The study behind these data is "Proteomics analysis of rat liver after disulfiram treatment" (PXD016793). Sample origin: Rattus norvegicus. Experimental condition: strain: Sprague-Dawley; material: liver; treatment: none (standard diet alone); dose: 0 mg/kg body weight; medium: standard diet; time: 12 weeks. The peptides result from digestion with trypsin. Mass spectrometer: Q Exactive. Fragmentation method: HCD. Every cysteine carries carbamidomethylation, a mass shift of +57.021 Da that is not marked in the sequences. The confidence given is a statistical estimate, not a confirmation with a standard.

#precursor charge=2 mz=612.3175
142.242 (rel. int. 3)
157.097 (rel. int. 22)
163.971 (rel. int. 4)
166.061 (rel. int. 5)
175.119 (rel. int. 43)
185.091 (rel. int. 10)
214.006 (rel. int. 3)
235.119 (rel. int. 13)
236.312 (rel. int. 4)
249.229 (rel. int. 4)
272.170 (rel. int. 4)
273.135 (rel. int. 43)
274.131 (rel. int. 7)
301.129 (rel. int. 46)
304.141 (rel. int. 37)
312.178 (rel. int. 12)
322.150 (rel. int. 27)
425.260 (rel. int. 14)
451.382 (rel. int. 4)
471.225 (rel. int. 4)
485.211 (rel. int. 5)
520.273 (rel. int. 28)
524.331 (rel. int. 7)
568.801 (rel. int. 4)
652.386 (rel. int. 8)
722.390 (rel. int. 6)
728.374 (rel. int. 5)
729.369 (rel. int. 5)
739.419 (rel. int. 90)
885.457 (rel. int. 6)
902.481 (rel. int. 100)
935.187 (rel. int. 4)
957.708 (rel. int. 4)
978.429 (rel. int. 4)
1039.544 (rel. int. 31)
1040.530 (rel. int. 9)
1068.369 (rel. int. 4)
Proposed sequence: SPHYSQVIHR - 99%
Calculated monoisotopic mass: 1222.6207 Da | Explained intensity: 88% | Bonds covered: 9 of 9 | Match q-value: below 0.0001 | Taxon: Rattus norvegicus | Observed mass: 1222.620 Da | Residues whose order the peaks leave open: none
Peaks accounted for: 157.097 [a2], 175.119 [y1], 185.091 [b2], 235.119 [int(PH)], 273.135 [int(HY-CO)], 301.129 [int(HY)], 304.141 [b3-H2O], 312.178 [y2], 322.150 [b3], 425.260 [y3], 485.211 [b4], 520.273 [y8^2], 524.331 [y4], 568.801 [y9^2], 652.386 [y5], 722.390 [y6-NH3], 739.419 [y6], 885.457 [y7-NH3], 902.481 [y7], 1039.544 [y8]